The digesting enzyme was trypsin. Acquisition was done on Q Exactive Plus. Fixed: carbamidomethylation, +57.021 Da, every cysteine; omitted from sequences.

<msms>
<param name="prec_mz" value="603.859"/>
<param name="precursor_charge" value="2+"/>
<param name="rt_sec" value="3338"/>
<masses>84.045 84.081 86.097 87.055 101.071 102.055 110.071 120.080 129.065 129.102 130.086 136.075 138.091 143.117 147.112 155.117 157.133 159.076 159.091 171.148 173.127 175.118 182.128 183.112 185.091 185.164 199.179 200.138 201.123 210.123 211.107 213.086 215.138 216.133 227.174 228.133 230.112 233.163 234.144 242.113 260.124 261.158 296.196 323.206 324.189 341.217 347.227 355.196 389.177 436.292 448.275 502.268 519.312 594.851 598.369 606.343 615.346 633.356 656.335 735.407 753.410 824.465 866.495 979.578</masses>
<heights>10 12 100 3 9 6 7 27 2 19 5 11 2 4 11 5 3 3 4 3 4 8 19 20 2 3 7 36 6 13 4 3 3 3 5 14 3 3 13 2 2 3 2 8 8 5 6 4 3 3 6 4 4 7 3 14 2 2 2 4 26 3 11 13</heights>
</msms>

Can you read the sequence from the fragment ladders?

The uncharged mass of the precursor at m/z 603.859 (2+) is 1205.703 Da.

y ladder from the C-terminus, baseline water + proton = 19.018:
y1 147.112: +128.094 = K
y2 234.144: +87.032 = S
y3 347.227: +113.083 = L/I
y4 448.275: +101.048 = T
y5 519.312: +71.037 = A
y6 606.343: +87.031 = S
y7 753.410: +147.067 = F
y8 866.495: +113.085 = L/I
y9 979.578: +113.083 = L/I
Last y -> MH+ (whole peptide): 227.13 = a gap (could be A + R, or L/I + N, or Q + V, in either order)

b series | from N-terminus | start H+ (1.007):
b2 228.133: +227.126 = a gap (could be A + R, or L/I + N, or Q + V, in either order)
b3 341.217: +113.084 = L/I

So far the sequence reads <gap 227.126>LLFSATLSK, with masses in place of the unread parts. L = Leu or Ile.

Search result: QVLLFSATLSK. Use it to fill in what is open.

227.126 Da is QV, whose residues add up to 227.127.
The peptide's calculated mass is 1205.702 Da.

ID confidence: 0.99
Ion assignments: imm. Q-NH3 (84.045), imm. K-NH3 (84.081), imm. L/I (86.097), a1 (101.071), imm. F (120.080), y1-H2O (129.102), y1-NH3 (130.086), y1 (147.112), int SA (159.076), int LS-CO (173.127), int LS-H2O (183.112), int LL-CO (199.179), a2 (200.138), int LS (201.123), b2-H2O (210.123), b2-NH3 (211.107), int TL (215.138), y2-H2O (216.133), int LL (227.174), b2 (228.133), int LF-CO (233.163), y2 (234.144), int SAT-H2O (242.113), int SAT (260.124), int LF (261.158), b3-H2O (323.206), b3-NH3 (324.189), b3 (341.217), y3 (347.227), b4-H2O (436.292), y4 (448.275), y5 (519.312), precursor-H2O²⁺ (594.851), y6 (606.343), y7-H2O (735.407), y7 (753.410), y8 (866.495), y9 (979.578)